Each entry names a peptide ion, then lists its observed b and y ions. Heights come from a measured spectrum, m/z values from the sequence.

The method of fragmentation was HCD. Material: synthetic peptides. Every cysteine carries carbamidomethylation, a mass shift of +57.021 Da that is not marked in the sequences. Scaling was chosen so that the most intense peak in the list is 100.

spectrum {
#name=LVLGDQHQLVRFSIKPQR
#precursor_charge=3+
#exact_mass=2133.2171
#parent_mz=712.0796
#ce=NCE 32
n|Peak m/z|I(rel)|Annotation
1|175.119|13|y1
2|213.160|29|b2
3|326.244|1|b3
4|400.230|4|y3
5|438.259|1|y7++
6|498.292|1|b5
7|516.309|4|y8++
8|528.325|2|y4
9|565.843|4|y9++
10|622.385|8|y10++
11|686.415|16|y11++
12|728.441|2|y6
13|754.944|19|y12++
14|818.973|30|y13++
15|875.510|4|y7
16|876.487|13|y14++
17|891.468|2|b8
18|904.998|63|y15++
19|961.540|100|y16++
20|1011.074|6|y17++
}

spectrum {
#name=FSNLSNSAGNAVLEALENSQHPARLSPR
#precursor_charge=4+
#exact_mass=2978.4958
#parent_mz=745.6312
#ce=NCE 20
n|Peak m/z|I(rel)|Annotation
1|175.119|2|y1
2|235.108|11|b2
3|349.151|29|b3
4|398.743|6|y7++
5|462.235|36|b4
6|467.272|2|y8++
7|525.950|2|y14+++
8|549.267|12|b5
9|568.964|4|y15+++
10|574.818|6|y10++
11|606.659|12|y16+++
12|631.839|17|y11++
13|639.682|4|y17+++
14|663.310|6|b6
15|696.361|34|y12++
16|701.375|7|y19+++
17|720.382|28|y20+++
18|744.061|30|y21+++
19|750.342|3|b7
20|752.903|31|y13++
21|773.072|36|y22+++
22|788.421|26|y14++
23|811.086|37|y23+++
24|821.379|2|b8
25|840.097|100|y24+++
26|852.942|44|y15++
27|877.791|19|y25+++
28|903.451|3|b26+++
29|909.484|56|y16++
30|915.806|14|y26+++
31|944.816|6|y27+++
32|959.019|18|y17++
33|994.537|3|y18++
34|1051.559|4|y19++
35|1063.480|11|b11
36|1080.069|16|y20++
37|1092.519|4|b21++
38|1115.588|9|y21++
39|1159.104|7|y22++
40|1162.549|7|b12
41|1259.641|4|y24++
}

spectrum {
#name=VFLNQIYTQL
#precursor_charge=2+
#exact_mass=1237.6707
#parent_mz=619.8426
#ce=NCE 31
n|Peak m/z|I(rel)|Annotation
1|132.102|93|y1
2|247.144|100|b2
3|260.160|48|y2
4|361.208|40|y3
5|602.330|56|b5
6|715.414|88|b6
}

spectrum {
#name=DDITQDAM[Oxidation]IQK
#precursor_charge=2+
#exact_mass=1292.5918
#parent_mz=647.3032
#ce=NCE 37
n|Peak m/z|I(rel)|Annotation
1|147.113|35|y1
2|231.061|100|b2
3|275.171|50|y2
4|344.145|24|b3
5|388.255|53|y3
6|445.193|17|b4
7|535.291|25|y4
8|606.328|40|y5
9|721.355|55|y6
10|849.413|22|y7
11|950.461|53|y8
}